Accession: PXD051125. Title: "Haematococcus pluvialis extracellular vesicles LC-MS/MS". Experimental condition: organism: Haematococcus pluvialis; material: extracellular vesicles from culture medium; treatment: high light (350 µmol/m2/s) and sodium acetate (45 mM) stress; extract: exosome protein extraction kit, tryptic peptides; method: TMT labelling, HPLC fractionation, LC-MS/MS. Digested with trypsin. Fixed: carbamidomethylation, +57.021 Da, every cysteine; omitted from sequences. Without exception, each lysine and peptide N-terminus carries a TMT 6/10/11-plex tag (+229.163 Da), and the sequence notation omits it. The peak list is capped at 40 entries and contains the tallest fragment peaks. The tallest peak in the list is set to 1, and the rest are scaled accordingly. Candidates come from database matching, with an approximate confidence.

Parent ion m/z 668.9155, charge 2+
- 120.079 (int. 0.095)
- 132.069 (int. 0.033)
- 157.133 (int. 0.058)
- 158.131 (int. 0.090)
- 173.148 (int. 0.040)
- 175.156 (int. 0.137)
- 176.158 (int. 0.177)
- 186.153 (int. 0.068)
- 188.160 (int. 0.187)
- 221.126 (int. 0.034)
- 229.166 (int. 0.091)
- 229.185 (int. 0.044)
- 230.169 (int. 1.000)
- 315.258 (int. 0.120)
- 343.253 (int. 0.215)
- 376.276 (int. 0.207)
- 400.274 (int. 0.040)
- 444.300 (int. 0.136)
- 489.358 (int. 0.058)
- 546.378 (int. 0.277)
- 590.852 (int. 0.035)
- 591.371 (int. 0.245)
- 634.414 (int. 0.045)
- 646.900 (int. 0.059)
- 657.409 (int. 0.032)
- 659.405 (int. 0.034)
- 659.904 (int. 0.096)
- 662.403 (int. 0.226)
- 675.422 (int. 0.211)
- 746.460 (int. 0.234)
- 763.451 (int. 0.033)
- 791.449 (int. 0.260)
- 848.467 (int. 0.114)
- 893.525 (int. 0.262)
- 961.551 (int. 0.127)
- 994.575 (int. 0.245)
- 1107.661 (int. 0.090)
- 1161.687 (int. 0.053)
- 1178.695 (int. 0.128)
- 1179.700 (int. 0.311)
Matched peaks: [(376.28, "y1+"), (489.36, "y2+"), (546.38, "y3+"), (675.42, "y4+"), (746.46, "y5+"), (893.53, "y6+"), (994.58, "y7+"), (343.25, "b1+"), (444.30, "b2+"), (591.37, "b3+"), (662.40, "b4+"), (791.45, "b5+"), (848.47, "b6+"), (961.55, "b7+"), (657.41, "y4-H2O+"), (315.26, "a1+"), (634.41, "a4+"), (763.45, "a5+"), (659.90, "precursor-H2O++"), (120.08, "F immonium"), (230.17, "cleaved tag")]
Leading candidate: LTFAEGIK - confident, 99%
Elemental formula: C57[13C]8H107N11[15N]2O16; Share of listed intensity explained: 71%; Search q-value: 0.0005; Precursor neutral mass: 1335.816 Da; Residues whose order the peaks leave open: none